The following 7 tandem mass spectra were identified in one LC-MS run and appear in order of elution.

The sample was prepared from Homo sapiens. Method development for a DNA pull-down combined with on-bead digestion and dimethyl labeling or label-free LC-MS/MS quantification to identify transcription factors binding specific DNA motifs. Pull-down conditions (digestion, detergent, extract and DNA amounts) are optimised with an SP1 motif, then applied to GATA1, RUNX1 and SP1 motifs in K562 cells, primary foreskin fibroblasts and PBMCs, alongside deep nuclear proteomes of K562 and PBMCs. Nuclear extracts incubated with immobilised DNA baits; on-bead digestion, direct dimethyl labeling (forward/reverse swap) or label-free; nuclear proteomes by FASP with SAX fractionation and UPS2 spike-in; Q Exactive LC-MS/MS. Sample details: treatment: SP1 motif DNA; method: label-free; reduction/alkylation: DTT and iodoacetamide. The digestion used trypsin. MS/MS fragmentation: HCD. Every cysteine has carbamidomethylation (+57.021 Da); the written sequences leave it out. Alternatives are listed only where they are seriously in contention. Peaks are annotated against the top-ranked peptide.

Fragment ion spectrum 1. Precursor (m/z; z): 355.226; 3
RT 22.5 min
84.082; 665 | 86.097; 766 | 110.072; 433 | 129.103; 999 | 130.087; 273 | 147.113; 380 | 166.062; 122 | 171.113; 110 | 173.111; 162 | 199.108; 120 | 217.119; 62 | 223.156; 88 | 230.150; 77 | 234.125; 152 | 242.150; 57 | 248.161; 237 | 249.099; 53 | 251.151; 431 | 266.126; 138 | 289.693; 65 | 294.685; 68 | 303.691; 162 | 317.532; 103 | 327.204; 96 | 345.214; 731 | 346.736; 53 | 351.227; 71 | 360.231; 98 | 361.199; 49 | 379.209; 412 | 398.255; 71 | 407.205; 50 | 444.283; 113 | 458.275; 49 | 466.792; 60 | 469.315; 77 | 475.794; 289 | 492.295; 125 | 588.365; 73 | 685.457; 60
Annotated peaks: 147.113 y1 | 248.161 y2 | 345.214 y3 | 173.111 y3(2+) | 444.283 y4 | 685.457 y6 | 475.794 y8(2+) | 317.532 y8(3+) | 251.151 b2 | 379.209 b3 | 492.295 b4 | 360.231 b6(2+) | 129.103 y1-H2O | 130.087 y1-NH3 | 230.150 y2-H2O | 327.204 y3-H2O | 398.255 y7-H2O(2+) | 466.792 y8-H2O(2+) | 361.199 b3-H2O | 351.227 b6-H2O(2+) | 223.156 a2 | 171.113 internal PT-CO | 199.108 internal PT | 242.150 internal QL | 266.126 internal HQ | 469.315 internal QLKV | 84.082 imm. K-NH3 | 86.097 imm. L/I | 110.072 imm. H
Ranking:
1. LHQLKVPTK, very strong, 99%

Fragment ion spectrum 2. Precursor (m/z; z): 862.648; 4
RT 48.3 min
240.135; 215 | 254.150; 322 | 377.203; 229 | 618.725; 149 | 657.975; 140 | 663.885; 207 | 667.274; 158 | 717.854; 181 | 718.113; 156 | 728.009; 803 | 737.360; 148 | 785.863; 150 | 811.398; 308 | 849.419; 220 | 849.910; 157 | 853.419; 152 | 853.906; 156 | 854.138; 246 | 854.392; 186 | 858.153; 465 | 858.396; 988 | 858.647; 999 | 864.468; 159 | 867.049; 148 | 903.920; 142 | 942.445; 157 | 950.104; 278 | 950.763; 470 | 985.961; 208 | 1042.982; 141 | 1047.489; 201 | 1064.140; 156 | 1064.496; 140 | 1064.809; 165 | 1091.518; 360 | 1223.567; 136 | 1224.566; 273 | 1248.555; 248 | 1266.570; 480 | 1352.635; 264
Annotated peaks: 377.203 y3 | 1047.489 y8 | 849.419 y13(2+) | 942.445 y15(2+) | 985.961 y16(2+) | 1042.982 y17(2+) | 1091.518 y18(2+) | 728.009 y18(3+) | 950.104 y24(3+) | 1064.140 y27(3+) | 737.360 b6 | 1266.570 b11 | 240.135 b2-H2O | 1248.555 b11-H2O | 858.153 precursor-H2O(4+) | 858.396 precursor-NH3(4+) | 858.647 precursor-NH3(4+) isotope
Ranking:
1. EKNDIHLDADDPNSADKHRNDCPNWITEK, strong, 90%

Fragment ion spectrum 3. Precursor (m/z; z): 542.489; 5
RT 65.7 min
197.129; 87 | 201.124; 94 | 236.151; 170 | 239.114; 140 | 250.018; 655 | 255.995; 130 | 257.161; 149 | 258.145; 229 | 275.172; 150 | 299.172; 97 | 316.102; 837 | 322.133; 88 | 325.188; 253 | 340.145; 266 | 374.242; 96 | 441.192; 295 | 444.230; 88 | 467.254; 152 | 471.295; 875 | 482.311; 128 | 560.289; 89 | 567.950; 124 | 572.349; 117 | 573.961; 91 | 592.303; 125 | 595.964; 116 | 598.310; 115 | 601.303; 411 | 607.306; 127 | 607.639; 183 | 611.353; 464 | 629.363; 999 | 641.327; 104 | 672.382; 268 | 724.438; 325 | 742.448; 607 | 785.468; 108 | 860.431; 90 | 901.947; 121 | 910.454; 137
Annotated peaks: 275.172 y2 | 374.242 y3 | 471.295 y4 | 236.151 y4(2+) | 629.363 y6 | 742.448 y7 | 340.145 b3 | 441.192 b4 | 467.254 b9(2+) | 560.289 b11(2+) | 910.454 b17(2+) | 607.306 b17(3+) | 257.161 y2-H2O | 258.145 y2-NH3 | 611.353 y6-H2O | 724.438 y7-H2O | 322.133 b3-H2O | 901.947 b17-NH3(2+) | 197.129 internal PV | 239.114 internal HT | 325.188 internal PVQ | 607.639 b17(3+) isotope
Ranking:
1. AMHTPKPAVGEEKDINTFLGTPVQK, strong, 90%

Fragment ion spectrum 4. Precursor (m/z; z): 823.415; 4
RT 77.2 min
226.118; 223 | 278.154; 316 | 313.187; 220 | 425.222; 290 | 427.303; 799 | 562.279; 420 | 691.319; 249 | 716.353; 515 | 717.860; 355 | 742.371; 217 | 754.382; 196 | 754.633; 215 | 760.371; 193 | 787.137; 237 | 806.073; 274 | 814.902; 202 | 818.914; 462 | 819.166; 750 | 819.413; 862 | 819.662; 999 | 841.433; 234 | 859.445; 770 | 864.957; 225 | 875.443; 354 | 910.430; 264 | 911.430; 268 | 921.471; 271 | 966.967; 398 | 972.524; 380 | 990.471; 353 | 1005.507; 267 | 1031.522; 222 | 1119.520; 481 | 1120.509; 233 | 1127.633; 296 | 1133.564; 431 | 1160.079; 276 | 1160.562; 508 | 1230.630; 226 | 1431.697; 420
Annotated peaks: 278.154 y2 | 425.222 y3 | 562.279 y4 | 691.319 y5 | 875.443 y7 | 990.471 y8 | 1119.520 y9 | 1431.697 y12 | 716.353 y12(2+) | 910.430 y15(2+) | 966.967 y16(2+) | 1160.079 y20(2+) | 760.371 b7 | 859.445 b8 | 972.524 b9 | 1230.630 b12 | 864.957 b16(2+) | 806.073 b22(3+) | 742.371 b7-H2O | 841.433 b8-H2O | 921.471 b17-H2O(2+) | 818.914 precursor-H2O(4+) | 819.166 precursor-NH3(4+) | 313.187 internal PSK | 819.413 precursor-NH3(4+) isotope | 819.662 precursor-NH3(4+) 2nd isotope
Ranking:
1. SW[+15.9949]GRVGTVIGSNKLEQMPSKEDAIEHFMK, very strong, 99%

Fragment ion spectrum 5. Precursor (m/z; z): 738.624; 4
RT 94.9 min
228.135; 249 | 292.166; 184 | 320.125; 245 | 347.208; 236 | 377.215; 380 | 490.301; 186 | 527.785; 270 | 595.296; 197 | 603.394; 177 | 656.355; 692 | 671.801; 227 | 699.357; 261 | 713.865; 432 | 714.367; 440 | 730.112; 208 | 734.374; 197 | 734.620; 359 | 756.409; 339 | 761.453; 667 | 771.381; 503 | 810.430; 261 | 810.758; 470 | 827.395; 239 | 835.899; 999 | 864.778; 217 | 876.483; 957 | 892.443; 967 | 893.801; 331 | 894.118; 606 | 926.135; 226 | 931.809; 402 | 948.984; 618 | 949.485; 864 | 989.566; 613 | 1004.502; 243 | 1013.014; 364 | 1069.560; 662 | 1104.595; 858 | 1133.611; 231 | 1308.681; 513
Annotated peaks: 527.785 y7(2+) | 656.355 y9(2+) | 713.865 y10(2+) | 771.381 y11(2+) | 835.899 y12(2+) | 892.443 y13(2+) | 595.296 y13(3+) | 948.984 y14(2+) | 1013.014 y15(2+) | 1069.560 y16(2+) | 1133.611 y17(2+) | 810.430 y18(3+) | 864.778 y19(3+) | 893.801 y20(3+) | 931.809 y21(3+) | 827.395 y12-NH3(2+) | 1004.502 y15-NH3(2+) | 734.374 precursor-NH3(4+) | 292.166 internal YK | 714.367 y10(2+) isotope | 734.620 precursor-NH3(4+) isotope | 810.758 y18(3+) isotope | 949.485 y14(2+) isotope
Ranking:
1. GTNSYYKLQLLEDDKENRYWIFR, very strong, 99%

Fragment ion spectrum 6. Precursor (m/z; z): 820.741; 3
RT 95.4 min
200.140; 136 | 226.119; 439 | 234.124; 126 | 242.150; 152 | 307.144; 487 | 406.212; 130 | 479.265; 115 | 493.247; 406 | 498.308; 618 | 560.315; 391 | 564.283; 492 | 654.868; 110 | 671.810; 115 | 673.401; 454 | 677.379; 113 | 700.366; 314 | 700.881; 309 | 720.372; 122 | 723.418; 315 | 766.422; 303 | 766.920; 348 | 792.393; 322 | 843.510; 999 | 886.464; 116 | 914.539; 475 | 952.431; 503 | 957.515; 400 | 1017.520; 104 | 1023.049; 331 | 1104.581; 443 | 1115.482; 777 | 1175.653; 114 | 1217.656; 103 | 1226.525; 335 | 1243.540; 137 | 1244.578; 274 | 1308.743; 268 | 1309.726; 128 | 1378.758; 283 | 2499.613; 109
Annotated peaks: 307.144 y2 | 406.212 y3 | 493.247 y4 | 564.283 y5 | 792.393 y7 | 952.431 y8 | 1115.482 y9 | 1243.540 y10 | 498.308 b5 | 723.418 b7 | 886.464 b8 | 957.515 b9 | 479.265 b9(2+) | 1104.581 b10 | 1217.656 b11 | 1226.525 y10-NH3 | 226.119 internal PQ | 242.150 internal LQ | 720.372 internal PQYAFL
Ranking:
1. KVNGVPQYAFLQYCDIASVCK, very strong, 99%

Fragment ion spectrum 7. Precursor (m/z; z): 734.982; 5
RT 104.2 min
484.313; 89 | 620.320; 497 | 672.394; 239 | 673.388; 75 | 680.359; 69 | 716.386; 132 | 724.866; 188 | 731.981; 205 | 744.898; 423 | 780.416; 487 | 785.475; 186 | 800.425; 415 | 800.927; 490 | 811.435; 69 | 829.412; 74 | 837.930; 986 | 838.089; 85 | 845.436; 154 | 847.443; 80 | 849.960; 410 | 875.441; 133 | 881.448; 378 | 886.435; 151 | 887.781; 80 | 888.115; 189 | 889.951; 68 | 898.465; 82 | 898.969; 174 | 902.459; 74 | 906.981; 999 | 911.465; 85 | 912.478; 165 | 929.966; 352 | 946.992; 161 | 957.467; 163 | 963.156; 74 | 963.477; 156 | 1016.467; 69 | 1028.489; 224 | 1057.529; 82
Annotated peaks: 716.386 y12(2+) | 744.898 y13(2+) | 780.416 y14(2+) | 837.930 y15(2+) | 881.448 y16(2+) | 929.966 y17(2+) | 620.320 y17(3+) | 484.313 b4 | 672.394 b6 | 785.475 b7 | 800.425 b14(2+) | 849.960 b15(2+) | 906.981 b16(2+) | 829.412 y15-NH3(2+) | 898.465 b16-NH3(2+) | 946.992 b17-NH3(2+) | 800.927 b14(2+) isotope | 898.969 b16-NH3(2+) isotope
Ranking:
1. KIEISTIASNYHLEVNPSDAGNSDRVVIQEMLK, strong, 90%